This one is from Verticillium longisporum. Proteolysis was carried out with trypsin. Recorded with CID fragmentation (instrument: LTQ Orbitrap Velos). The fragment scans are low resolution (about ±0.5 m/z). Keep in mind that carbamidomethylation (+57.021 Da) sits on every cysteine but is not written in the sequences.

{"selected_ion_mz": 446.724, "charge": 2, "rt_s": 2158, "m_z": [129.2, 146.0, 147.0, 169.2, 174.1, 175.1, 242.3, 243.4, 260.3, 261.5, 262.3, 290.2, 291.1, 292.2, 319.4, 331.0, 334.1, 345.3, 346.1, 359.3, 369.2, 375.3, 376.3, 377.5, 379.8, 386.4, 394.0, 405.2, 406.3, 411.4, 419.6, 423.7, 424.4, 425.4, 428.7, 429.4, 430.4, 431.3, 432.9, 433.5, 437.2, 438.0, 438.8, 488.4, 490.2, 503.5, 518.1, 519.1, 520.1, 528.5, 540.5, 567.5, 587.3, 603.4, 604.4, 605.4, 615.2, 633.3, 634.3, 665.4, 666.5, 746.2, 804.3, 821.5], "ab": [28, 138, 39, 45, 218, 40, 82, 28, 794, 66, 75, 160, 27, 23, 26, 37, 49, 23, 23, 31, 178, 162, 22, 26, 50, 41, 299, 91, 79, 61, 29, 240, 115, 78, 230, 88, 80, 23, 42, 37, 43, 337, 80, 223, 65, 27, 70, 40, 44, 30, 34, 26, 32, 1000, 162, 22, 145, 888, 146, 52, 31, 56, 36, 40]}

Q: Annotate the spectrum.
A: 603.4: y5 | 633.3: b5 | 260.3: y2 | 438.0: prec-H2O 2+ | 488.4: y4 | 375.3: y3 | 604.4: y5 isotope | 290.2: b2 | 634.3: b5 isotope | 405.2: b3 | 242.3: y2-H2O | 821.5: y6 | 129.2: y1-H2O | 376.3: y3 isotope

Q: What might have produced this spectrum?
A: AW(diox)DIDLK (prob. 0.90)